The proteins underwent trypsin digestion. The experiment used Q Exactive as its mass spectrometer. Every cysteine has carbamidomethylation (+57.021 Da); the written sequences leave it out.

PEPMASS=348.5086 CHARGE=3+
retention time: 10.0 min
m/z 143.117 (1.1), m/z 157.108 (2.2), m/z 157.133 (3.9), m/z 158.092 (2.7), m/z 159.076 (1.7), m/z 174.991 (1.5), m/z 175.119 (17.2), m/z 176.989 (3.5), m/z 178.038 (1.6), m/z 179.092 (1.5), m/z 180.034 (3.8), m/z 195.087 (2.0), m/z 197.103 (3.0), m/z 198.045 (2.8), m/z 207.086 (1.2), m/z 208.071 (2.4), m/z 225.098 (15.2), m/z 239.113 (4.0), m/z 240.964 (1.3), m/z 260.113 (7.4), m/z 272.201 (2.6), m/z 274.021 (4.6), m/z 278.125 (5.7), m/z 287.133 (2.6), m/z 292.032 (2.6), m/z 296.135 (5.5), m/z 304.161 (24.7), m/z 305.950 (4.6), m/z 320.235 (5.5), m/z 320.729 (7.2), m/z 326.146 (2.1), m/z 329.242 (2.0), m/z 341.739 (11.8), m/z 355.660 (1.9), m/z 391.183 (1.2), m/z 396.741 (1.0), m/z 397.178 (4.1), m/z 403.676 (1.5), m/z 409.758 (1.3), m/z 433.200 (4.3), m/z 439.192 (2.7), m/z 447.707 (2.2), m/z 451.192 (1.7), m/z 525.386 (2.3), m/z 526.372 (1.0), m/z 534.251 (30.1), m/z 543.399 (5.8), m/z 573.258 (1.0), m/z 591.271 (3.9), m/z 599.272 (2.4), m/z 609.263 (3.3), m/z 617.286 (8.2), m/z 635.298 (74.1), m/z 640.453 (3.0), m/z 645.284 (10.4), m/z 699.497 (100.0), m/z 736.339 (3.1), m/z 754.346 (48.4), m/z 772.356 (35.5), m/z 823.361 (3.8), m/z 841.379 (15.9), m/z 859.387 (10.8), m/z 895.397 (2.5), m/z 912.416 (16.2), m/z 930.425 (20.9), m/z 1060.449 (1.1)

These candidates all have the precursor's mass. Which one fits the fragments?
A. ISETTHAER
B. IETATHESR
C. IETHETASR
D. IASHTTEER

Chosen: D (IASHTTEER). Matched b and y ions: 3 for A, 2 for B, 2 for C and 8 for D.

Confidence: very high
Ions assigned: [(157.108, "y1-18"), (157.133, "a2"), (158.092, "y1-17"), (159.076, "int AS"), (175.119, "y1"), (197.103, "int SH-28"), (207.086, "int SH-18"), (225.098, "int SH"), (239.113, "int HT"), (278.125, "int ASH-18"), (287.133, "y2-17"), (296.135, "int ASH"), (304.161, "y2"), (326.146, "int SHT"), (433.200, "y3"), (534.251, "y4"), (617.286, "y5-18"), (635.298, "y5"), (754.346, "y6-18"), (772.356, "y6"), (841.379, "y7-18"), (859.387, "y7"), (912.416, "y8-18"), (930.425, "y8")]